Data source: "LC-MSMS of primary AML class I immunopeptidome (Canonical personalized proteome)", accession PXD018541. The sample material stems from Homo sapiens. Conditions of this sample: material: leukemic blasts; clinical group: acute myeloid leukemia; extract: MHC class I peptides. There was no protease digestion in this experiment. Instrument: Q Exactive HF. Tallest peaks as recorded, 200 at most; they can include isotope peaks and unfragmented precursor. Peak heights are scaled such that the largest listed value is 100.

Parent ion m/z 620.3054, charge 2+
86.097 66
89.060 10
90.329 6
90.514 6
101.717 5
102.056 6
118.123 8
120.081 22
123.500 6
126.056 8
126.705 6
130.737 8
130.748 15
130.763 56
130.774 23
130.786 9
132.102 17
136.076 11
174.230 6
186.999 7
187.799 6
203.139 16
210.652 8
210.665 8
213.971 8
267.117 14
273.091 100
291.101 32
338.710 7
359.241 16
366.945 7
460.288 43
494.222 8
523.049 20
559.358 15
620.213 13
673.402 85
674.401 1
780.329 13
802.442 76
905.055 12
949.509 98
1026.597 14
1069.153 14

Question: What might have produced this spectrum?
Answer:
  [Acetyl]-TM[Oxidation]FENVTRAL (prob. 0.99)

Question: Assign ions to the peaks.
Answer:
86.097: Imm-L/I
102.056: Imm-E
120.081: Imm-F
132.102: y1
203.139: y2
273.091: b2-H2O
291.101: b2
359.241: y3
460.288: y4
559.358: y5
673.402: y6
674.401: y6+i
780.329: b6
802.442: y7
949.509: y8

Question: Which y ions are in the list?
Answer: y1, y2, y3, y4, y5, y6, y7 and y8.